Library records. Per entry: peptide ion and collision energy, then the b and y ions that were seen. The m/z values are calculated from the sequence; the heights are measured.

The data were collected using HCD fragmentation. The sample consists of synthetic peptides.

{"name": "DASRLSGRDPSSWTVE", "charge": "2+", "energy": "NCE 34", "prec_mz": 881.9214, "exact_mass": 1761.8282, "mz": [148.0604,187.0713,247.1288,348.1765,422.2252,430.2045,479.7387,534.2559,543.2885,571.7811,615.2971,630.3206,687.3420,708.3367,745.3734,758.8606,788.8893,805.3727,808.3948,824.4079,843.4431,958.4701,1133.5222,1220.5542,1333.6383], "I": [12,11,14,4,12,18,52,3,3,3,5,5,11,5,8,21,6,24,16,100,12,26,4,6,8], "label": ["y1","b2","y2","y3","b8²⁺","b4","b9²⁺","y4","b5","b11²⁺","b12²⁺","b6","b7","b13²⁺","y13²⁺","b14²⁺","y14²⁺","y7","b15²⁺","y15²⁺","b8","b9","y10","y11","y12"]}

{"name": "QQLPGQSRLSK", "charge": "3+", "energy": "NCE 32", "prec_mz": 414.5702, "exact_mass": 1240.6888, "mz": [147.1128,234.1448,257.1244,295.6847,347.2289,359.7140,370.2085,388.2247,436.7511,493.2931,503.3300,548.2989,590.3621,718.4206,775.4421,872.4948], "I": [8,4,4,1,2,2,2,9,100,7,1,7,18,11,40,11], "label": ["y1","y2","b2","y5²⁺","y3","y6²⁺","b3","y7²⁺","y8²⁺","y9²⁺","y4","b10²⁺","y5","y6","y7","y8"]}

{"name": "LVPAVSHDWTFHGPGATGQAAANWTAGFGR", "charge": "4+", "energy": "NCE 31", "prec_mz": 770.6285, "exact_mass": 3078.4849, "mz": [175.1190,213.1598,232.1404,304.6612,310.2125,379.2088,381.2496,397.7008,436.2303,480.3181,490.2408,507.2674,567.3501,608.3151,677.3342,724.3595,754.3594,794.3944,836.9152,845.4083,887.4390,900.4214,908.4373,915.9497,956.4514,979.4744,979.9790,1005.5153,1015.4976,1037.9957,1050.5116,1051.0161,1086.5347,1106.5629,1121.5487,1131.0354,1143.5562,1390.6902,1672.8230], "I": [5,24,13,1,1,7,5,3,43,3,3,74,1,100,3,3,6,44,8,1,7,3,51,5,2,30,29,1,22,16,11,13,9,2,6,2,12,5,1], "label": ["y1","b2","y2","y6²⁺","b3","y3","b4","y7²⁺","y4","b5","y9²⁺","y5","b6","y6","b20³⁺","b13²⁺","y22³⁺","y7","b16²⁺","y18²⁺","b17²⁺","y26³⁺","y8","b18²⁺","y28³⁺","y9","b19²⁺","b9","b20²⁺","y21²⁺","y10","b21²⁺","b22²⁺","b10","y11","y22²⁺","b23²⁺","b12","b16"]}

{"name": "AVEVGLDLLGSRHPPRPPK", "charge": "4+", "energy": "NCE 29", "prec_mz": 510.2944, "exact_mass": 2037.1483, "mz": [147.1128,171.1128,244.1656,300.1554,341.2183,346.2161,399.2238,452.2737,482.2684,490.6160,528.3107,547.3179,564.8229,580.3407,621.3649,623.3549,656.3777,674.3726,677.9069,691.4250,735.4204,771.4254,791.9625,820.4732,870.0074], "I": [12,64,8,23,3,25,7,8,13,13,10,87,35,74,28,100,9,12,17,12,56,5,7,84,6], "label": ["y1","b2","y2","b3","y3","y6²⁺","b4","y12³⁺","b14³⁺","y13³⁺","y14³⁺","y15³⁺","y10²⁺","y16³⁺","y11²⁺","y17³⁺","y18³⁺","b13²⁺","y12²⁺","y6","y13²⁺","b15²⁺","y14²⁺","y15²⁺","y16²⁺"]}

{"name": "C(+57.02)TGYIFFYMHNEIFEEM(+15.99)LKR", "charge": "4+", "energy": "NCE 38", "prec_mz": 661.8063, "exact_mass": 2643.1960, "mz": [175.1190,262.0856,303.2139,319.1071,416.2980,482.1704,563.3334,662.8319,692.3760,731.3614,821.4186,968.4870,1025.4817,1081.5710,1324.6566], "I": [100,92,33,91,33,32,34,30,46,64,56,62,30,35,37], "label": ["y1","b2","y2","b3","y3","b4","y4","y10²⁺","y5","y11²⁺","y6","y7","y15²⁺","y8","y10"]}

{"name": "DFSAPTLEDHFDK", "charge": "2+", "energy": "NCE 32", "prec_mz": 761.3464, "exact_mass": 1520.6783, "mz": [147.1128,262.1397,263.1026,350.1347,409.2082,421.1718,502.7378,546.2671,551.2642,586.7828,630.2988,661.2940,790.3366,903.4207,1004.4683,1101.5211,1113.4847,1172.5582,1259.5902], "I": [4,5,40,27,7,2,3,24,46,5,1,14,14,18,22,100,2,12,17], "label": ["y1","y2","b2","b3","y3","b4","y8²⁺","y4","y9²⁺","y10²⁺","y11²⁺","y5","y6","y7","y8","y9","b10","y10","y11"]}